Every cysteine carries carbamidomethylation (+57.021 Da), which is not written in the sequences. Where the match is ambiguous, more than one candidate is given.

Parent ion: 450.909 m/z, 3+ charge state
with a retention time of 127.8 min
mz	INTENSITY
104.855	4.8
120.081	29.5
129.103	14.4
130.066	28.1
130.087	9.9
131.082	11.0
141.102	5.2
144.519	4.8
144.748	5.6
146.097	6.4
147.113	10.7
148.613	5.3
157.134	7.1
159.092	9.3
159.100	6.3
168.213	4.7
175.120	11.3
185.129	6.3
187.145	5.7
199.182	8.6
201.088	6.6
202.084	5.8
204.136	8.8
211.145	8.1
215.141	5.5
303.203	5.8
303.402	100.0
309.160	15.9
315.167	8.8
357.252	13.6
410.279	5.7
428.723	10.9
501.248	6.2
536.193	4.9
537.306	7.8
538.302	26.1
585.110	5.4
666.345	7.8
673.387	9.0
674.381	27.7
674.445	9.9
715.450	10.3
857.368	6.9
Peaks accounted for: {"147.11": "y1 +K", "204.14": "y2 +G", "303.20": "y3 +V", "537.31": "y5 +SF", "666.35": "y6 +E", "202.08": "b2 +SN", "315.17": "b3 +L", "501.25": "b4 +W", "129.10": "y1-H2O", "130.09": "y1-NH3", "120.08": "imm(F)", "159.09": "imm(W)"}
Call: SNLWIAESFVGK
Est. probability: 99%
Chemical formula: C63H95N15O18
Matched intensity: 24%
Bond coverage: 8 of 11
Protein match: Large ribosomal subunit protein uL22m (mRpL22, Q9VXB5)
Species: Drosophila melanogaster
Observed mass: 1349.705 Da

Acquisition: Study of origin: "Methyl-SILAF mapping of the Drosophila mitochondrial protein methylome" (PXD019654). The sample under study is from Drosophila melanogaster. The study maps mitochondrial protein methylation in Drosophila larvae using stable isotope labelling of amino acids in flies (methyl-SILAF) on holidic food. These runs appear to test whether folate species contribute methyl groups to proteins: larvae were fed heavy-labelled serine and total lysates were compared with a background run. Peptides were produced with trypsin as the protease. Fragment ions were generated by HCD.